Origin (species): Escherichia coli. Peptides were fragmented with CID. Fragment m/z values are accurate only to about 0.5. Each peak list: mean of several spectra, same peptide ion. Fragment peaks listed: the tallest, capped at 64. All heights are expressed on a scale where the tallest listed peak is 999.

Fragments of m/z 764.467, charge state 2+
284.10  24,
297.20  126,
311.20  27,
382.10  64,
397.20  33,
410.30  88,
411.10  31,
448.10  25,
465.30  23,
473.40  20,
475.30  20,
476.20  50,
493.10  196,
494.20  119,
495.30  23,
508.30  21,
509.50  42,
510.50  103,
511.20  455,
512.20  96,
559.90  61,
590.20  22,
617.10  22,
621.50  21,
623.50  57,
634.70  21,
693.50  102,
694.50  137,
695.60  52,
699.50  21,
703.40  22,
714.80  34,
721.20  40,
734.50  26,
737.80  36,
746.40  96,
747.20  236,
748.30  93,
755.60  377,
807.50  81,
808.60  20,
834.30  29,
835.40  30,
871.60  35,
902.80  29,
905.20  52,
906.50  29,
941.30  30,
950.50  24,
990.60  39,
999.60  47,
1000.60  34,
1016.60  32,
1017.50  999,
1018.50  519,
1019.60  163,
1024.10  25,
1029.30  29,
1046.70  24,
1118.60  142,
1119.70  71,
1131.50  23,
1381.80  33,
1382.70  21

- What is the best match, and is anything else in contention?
  Q[Gln->pyro-Glu]ANLTPLLAILLHK
Confidence: high

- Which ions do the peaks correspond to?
  y2: 284.10
b3: 297.20
a4: 382.10
y3: 397.20
b4: 410.30
b4+i: 411.10
b5-H2O: 493.10
y9(2+): 509.50
y4: 510.50
b5: 511.20
b5+i: 512.20
y10(2+): 559.90
b6-H2O: 590.20
y5: 623.50
a7: 693.50
y6: 694.50
y6+i: 695.60
b7-H2O: 703.40
b7: 721.20
precursor-H2O(2+): 755.60
y7: 807.50
y7+i: 808.60
b8: 834.30
a10: 990.60
y9-H2O: 999.60
y9: 1017.50
y10: 1118.60
y10+i: 1119.70
b11: 1131.50
b13: 1381.80
b13+i: 1382.70

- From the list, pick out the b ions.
  b3, b4, b5, b7, b8, b11 and b13.